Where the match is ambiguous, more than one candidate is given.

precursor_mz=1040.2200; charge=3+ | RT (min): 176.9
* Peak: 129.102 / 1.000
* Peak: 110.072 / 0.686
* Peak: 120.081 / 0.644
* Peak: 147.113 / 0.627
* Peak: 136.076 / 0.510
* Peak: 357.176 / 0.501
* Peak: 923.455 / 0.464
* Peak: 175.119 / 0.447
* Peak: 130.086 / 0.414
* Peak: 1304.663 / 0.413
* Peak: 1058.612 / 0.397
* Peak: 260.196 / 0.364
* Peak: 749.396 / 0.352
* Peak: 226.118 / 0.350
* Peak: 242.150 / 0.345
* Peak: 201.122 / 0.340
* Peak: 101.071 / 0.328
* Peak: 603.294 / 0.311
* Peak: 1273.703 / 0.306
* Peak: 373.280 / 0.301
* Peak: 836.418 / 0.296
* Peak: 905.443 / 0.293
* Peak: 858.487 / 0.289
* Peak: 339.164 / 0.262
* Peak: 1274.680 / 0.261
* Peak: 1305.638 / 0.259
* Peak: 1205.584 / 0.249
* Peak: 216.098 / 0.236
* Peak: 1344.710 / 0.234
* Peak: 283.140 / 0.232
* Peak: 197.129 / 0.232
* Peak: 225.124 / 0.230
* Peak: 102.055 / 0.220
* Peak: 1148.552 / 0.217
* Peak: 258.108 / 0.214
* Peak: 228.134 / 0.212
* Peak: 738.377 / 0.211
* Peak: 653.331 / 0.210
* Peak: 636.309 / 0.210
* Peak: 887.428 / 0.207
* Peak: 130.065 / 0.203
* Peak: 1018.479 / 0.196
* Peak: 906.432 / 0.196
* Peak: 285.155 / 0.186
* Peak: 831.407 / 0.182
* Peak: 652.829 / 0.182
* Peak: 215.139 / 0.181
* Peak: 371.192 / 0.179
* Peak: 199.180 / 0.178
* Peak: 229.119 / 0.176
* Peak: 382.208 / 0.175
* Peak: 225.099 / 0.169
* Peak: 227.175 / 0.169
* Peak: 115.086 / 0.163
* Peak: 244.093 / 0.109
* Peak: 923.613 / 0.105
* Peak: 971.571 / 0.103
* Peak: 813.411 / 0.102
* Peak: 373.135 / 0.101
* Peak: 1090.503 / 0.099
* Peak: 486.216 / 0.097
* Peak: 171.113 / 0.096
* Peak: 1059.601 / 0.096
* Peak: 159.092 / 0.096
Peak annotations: 129.102 y1-H2O | 110.072 H immonium | 147.113 y1 | 357.176 int(QLD) | 923.455 b8 | 130.086 y1-NH3 | 1304.663 b12 | 1058.612 y9 | 260.196 y2 | 749.396 b6 | 226.118 int(PQ) | 242.150 b2 | 201.122 int(LS) | 101.071 Q immonium | 603.294 b11++ | 1273.703 y11 | 373.280 y3 | 836.418 b7 | 905.443 b8-H2O | 858.487 y7 | 1205.584 b11 | 216.098 int(SQ) | 283.140 int(PQG) | 225.124 b2-NH3 | 102.055 E immonium | 1148.552 b10 | 258.108 int(QE) | 228.134 int(VQ) | 653.331 b12++ 13C | 636.309 b5 | 906.432 b8-NH3 | 285.155 int(QGV) | 652.829 b12++ | 371.192 b3 | 199.180 int(IL-CO) | 229.119 int(LD) | 382.208 int(PQGV) | 227.175 int(IL) | 244.093 int(DQ) | 971.571 y8 | 373.135 int(DQE) | 486.216 int(LDQE)
Candidate: LQEQHLSSPQGVQLDIASQSLDQEILLK with an M+1 precursor [0.85]
Chemical formula: C135H225N37O47; Backbone bonds with an ion: 16 of 27; Protein: Bcl-2-like protein 13 (BCL2L13, Q9BXK5); Organism: Homo sapiens; Observed mass: 3117.638 Da (M+1 peak)

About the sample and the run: Sample organism: Homo sapiens. The sample: material: peripheral blood mononuclear cells; treatment: untreated control; extract: cytoplasmic proteins; method: LC-MS/MS, Q Exactive. Proteolysis was carried out with trypsin. Fragmentation method: HCD.